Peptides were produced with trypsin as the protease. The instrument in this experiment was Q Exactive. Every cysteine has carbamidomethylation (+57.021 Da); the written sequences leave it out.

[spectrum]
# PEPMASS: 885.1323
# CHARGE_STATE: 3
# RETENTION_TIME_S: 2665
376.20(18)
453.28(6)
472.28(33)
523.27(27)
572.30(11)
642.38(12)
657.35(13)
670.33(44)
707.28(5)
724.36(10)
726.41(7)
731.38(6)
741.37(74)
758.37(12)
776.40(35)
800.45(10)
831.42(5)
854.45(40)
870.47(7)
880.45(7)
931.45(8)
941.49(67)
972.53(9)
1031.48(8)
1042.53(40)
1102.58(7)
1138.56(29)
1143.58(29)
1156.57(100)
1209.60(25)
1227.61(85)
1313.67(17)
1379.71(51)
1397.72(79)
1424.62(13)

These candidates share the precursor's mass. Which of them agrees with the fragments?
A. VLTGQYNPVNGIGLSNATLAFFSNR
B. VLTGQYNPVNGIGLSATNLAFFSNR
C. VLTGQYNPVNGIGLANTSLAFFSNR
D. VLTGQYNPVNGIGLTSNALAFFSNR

Option C, VLTGQYNPVNGIGLANTSLAFFSNR. Ion types: b and y; matched: 10 for A, 10 for B, 13 for C and 10 for D.

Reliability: 99%
Annotated peaks:
376.20,y3
523.27,y4
670.33,y5
741.37,y6
854.45,y7
941.49,y8
1042.53,y9
1156.57,y10
1227.61,y11
1397.72,y13
776.40,b7
1143.58,b11
1313.67,b13
1138.56,y10-H2O
1209.60,y11-H2O
1379.71,y13-H2O
758.37,b7-H2O